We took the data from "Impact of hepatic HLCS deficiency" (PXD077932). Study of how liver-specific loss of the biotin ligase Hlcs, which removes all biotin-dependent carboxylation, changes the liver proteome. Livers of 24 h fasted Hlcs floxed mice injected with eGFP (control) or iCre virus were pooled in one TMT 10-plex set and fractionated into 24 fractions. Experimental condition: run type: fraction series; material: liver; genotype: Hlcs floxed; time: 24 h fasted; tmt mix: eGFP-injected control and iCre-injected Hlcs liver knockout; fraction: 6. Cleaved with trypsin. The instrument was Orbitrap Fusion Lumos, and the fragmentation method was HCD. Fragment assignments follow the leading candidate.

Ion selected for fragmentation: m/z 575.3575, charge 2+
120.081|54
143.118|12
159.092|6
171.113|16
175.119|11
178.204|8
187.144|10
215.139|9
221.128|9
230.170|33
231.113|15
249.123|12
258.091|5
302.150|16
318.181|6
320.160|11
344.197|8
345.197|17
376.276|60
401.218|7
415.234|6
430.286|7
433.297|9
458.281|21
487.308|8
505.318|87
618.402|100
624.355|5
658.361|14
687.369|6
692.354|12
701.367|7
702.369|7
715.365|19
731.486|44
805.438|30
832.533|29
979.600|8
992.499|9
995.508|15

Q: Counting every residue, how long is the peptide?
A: Its length is 8 residues.

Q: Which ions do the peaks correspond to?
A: 120.081 is Imm-F | 143.118 is a2+ | 171.113 is b2+ | 187.144 is int. TL-CO | 215.139 is int. TL | 221.128 is int. FT-CO | 230.170 is whole tag | 231.113 is int. FT-H2O | 249.123 is int. FT | 302.150 is int. AFT-H2O | 318.181 is b3+ | 320.160 is int. AFT | 376.276 is y1+ | 401.218 is b4-H2O+ | 487.308 is y2-H2O+ | 505.318 is y2+ | 618.402 is y3+ | 731.486 is y4+ | 832.533 is y5+ | 979.600 is y6+

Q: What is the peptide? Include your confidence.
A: VAFTLLEK(tmt) - 0.99

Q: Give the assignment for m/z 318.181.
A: The peak at m/z 318.181 comes from b3+, that is, the first 3 residues (VAF), charge 1+.

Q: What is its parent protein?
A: Synaptobrevin homolog YKT6 (Ykt6, Q9CQW1), residues 89 to 96.